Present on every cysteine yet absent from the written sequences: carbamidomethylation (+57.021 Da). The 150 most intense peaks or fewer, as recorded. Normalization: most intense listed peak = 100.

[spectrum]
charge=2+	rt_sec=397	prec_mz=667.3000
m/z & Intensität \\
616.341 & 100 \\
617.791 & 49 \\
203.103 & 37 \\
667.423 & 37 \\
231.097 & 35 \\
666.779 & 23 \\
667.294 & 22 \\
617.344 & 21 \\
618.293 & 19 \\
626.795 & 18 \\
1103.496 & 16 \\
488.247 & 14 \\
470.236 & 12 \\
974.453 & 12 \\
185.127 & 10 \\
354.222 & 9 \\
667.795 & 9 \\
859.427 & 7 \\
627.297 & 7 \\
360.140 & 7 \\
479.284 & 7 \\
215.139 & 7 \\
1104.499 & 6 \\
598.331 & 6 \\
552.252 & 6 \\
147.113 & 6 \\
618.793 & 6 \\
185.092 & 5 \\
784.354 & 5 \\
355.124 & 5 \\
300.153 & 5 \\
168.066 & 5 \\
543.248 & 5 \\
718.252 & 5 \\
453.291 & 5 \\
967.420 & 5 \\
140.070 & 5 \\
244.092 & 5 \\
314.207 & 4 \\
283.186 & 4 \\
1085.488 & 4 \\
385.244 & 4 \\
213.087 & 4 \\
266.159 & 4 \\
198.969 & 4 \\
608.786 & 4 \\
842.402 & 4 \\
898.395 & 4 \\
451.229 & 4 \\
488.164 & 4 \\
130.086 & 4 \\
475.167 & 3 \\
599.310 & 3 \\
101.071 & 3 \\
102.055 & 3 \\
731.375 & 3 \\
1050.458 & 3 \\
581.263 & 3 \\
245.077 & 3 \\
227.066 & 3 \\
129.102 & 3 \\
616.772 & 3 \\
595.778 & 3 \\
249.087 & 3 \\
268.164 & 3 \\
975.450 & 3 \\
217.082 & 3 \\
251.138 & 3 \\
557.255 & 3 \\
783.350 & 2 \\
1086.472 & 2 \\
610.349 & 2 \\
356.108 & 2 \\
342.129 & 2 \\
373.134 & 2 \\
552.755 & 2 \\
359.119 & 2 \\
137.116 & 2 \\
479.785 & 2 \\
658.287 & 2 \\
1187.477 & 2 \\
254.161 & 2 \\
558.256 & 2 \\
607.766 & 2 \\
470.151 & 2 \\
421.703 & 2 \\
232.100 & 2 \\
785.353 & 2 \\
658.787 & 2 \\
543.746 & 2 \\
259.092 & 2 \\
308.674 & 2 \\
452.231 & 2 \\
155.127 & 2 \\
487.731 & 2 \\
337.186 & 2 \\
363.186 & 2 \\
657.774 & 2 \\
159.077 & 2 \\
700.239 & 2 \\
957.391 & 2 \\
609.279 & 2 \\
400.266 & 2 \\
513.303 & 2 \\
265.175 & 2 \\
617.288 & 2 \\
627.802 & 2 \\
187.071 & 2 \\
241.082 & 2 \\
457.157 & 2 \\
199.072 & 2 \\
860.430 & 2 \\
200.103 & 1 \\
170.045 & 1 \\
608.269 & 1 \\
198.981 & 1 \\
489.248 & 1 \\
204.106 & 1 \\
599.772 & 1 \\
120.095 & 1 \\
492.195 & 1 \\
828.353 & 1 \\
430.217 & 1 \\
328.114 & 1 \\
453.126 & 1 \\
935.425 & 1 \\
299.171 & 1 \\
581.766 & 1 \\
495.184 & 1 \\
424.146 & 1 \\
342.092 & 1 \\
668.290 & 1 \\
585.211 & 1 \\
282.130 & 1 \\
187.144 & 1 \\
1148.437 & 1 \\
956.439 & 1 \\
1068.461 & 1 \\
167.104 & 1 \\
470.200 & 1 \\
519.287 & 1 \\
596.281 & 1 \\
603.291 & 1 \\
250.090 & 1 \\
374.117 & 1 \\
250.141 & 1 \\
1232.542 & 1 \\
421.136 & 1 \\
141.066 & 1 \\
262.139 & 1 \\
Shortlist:
#1 TEEDQDPRTDK: 99%
Modifications: none
Monoisotopic mass: 1332.5794 Da
Mass error: +4.6 ppm
Share of listed intensity explained: 54%
Source protein: Midasin (MDN1, Q9NU22)
Species: Homo sapiens
Precursor neutral mass: 1332.585 Da
Order not shown by the fragments: Q5-D6
Labelled peaks:
101.07	immonium Q
102.06	immonium E
129.10	y1-H2O
130.09	y1-NH3
147.11	y1
199.07	int(TD-H2O)
203.10	a2
204.11	a2 13C
213.09	b2-H2O
217.08	int(TD)
227.07	int(ED-H2O)
231.10	b2
232.10	b2 13C
241.08	int(EE-H2O)
244.09	int(DQ)
245.08	int(ED)
254.16	int(PR)
259.09	int(EE)
262.14	y2
308.67	y5++
342.13	b3-H2O
355.12	int(EDQ-H2O)
356.11	int(EED-H2O)
359.12	int(DQD)
360.14	b3
363.19	y3
373.13	int(EDQ)
374.12	int(EED)
421.70	y7-NH3++
430.22	y7++
457.16	b4-H2O
470.24	int(DPRT)
475.17	b4
487.73	y8++
488.16	int(EDQD)
519.29	y4
543.25	y9-H2O++
543.75	y9-H2O++ 13C
552.25	y9++
552.76	y9++ 13C
585.21	b5-H2O
598.33	y5-H2O
599.31	y5-NH3
607.77	y10-H2O++
608.27	y10-H2O++ 13C
616.34	y5
616.77	y10++
617.34	y5 13C
658.29	precursor-H2O++
658.79	precursor-H2O++ 13C
667.29	precursor++
667.80	precursor++ 13C
700.24	b6-H2O
718.25	b6
842.40	y7-NH3
859.43	y7
860.43	y7 13C
956.44	y8-H2O
974.45	y8
975.45	y8 13C
1085.49	y9-H2O
1086.47	y9-NH3
1103.50	y9
1104.50	y9 13C
1187.48	b10
1232.54	y10

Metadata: Sample species: Homo sapiens. Cleavage enzyme: trypsin. Fragmentation was done with HCD.